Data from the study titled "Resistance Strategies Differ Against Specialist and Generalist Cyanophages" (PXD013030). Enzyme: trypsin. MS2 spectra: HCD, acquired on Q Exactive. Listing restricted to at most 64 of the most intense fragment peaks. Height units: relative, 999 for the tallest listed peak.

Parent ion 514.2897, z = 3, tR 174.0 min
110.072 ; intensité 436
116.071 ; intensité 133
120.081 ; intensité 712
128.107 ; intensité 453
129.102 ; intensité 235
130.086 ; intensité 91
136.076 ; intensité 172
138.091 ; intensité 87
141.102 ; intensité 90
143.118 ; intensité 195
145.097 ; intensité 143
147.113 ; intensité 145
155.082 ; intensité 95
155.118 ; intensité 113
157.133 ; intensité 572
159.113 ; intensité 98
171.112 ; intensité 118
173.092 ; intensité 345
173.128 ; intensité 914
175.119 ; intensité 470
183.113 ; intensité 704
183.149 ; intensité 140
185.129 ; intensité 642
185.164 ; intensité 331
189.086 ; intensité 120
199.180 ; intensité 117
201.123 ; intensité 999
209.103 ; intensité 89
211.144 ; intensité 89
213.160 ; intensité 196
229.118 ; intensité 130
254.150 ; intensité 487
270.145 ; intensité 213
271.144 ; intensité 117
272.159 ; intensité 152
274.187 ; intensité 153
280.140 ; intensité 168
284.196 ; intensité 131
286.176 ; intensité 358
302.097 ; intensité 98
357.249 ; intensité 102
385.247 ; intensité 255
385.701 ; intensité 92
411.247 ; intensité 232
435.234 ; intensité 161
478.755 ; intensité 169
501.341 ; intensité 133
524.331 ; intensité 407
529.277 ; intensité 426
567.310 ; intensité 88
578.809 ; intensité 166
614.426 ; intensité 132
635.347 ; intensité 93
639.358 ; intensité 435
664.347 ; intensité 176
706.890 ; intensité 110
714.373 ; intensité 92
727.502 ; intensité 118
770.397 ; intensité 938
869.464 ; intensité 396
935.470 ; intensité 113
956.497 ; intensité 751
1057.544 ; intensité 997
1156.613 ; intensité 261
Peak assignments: 175.119: y_1+ | 274.187: y_2+ | 411.247: y_3+ | 524.331: y_4+ | 639.358: y_5+ | 770.397: y_6+ | 385.701: y_6++ | 869.464: y_7+ | 435.234: y_7++ | 956.497: y_8+ | 478.755: y_8++ | 1156.613: y_10+ | 578.809: y_10++ | 635.347: y_11++ | 201.123: b_2+ | 272.159: b_3+ | 385.247: b_4+ | 183.113: b_2-H2O+ | 254.150: b_3-H2O+ | 173.128: a_2+ | 357.249: a_4+ | 145.097: int TA-CO | 155.082: int TA-H2O | 157.133: int AL-CO | 173.092: int TA | 185.129: int AL | 229.118: int DL | 286.176: int TAL | 110.072: immonium H
Peptide matches:
- VTALLSSVMDLHVR [almost certain, 99%]
Modifications: none
Elemental formula: C67H117N19O20S
Intensity explained: 62%
Cleavages seen: 11 of 13